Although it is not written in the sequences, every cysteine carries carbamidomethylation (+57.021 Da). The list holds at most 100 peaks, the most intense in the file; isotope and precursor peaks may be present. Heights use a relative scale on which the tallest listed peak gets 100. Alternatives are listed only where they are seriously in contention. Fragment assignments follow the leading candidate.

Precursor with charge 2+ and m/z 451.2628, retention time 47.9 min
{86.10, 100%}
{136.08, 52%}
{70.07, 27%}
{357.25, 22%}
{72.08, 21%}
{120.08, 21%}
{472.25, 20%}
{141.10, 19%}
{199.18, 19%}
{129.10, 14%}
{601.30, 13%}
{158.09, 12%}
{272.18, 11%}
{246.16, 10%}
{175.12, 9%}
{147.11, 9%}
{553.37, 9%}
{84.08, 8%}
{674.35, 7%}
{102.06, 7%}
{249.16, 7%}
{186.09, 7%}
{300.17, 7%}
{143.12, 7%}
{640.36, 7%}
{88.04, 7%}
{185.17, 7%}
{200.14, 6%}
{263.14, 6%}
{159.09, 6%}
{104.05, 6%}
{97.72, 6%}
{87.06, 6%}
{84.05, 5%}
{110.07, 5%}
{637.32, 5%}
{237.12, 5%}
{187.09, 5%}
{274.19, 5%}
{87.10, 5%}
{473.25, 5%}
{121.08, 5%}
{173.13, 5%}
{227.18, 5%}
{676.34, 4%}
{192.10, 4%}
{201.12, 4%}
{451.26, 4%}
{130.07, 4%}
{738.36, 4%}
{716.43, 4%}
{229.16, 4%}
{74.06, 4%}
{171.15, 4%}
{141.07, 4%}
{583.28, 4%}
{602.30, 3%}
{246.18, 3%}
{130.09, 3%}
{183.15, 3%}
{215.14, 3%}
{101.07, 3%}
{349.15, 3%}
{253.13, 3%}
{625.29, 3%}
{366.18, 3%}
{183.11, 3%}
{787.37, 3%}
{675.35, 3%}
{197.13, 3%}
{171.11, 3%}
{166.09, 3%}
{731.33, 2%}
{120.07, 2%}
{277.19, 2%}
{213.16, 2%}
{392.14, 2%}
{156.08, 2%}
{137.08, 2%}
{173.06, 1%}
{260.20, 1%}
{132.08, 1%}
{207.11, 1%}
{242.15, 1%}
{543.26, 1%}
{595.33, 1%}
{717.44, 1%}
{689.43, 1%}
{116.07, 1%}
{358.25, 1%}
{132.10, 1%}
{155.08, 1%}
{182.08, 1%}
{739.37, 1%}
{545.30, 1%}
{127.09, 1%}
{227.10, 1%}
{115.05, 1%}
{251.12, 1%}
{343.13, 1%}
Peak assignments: y1 +K at 147.11; y2 +L at 260.20; y3 +P at 357.25; y5 +PV at 553.37; y5^2 at 277.19; y6 +Y at 716.43; b2 +NA at 186.09; b3 +Y at 349.15; y1-H2O at 129.10; y1-NH3 at 130.09; a1 at 87.06; a2 at 158.09; int PV at 197.13; imm(P) at 70.07; imm(V) at 72.08; imm(K-NH3) at 84.08; imm(L/I) at 86.10; imm(Y) at 136.08; imm(L/I) isotope at 87.10; imm(Y) isotope at 137.08; y3 isotope at 358.25; y6 isotope at 717.44
Putative peptide: NAYPVPLK (fairly confident)
Theoretical neutral mass: 900.5069 Da | Explained intensity: 46% | Bond coverage: 5 of 7 | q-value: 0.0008 | Observed mass: 900.511 Da | Order taken from the database: N1-A2, P4-V5

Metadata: The material is from Nematostella vectensis. The protease here was trypsin. Acquisition details: instrument Q Exactive, fragmentation HCD.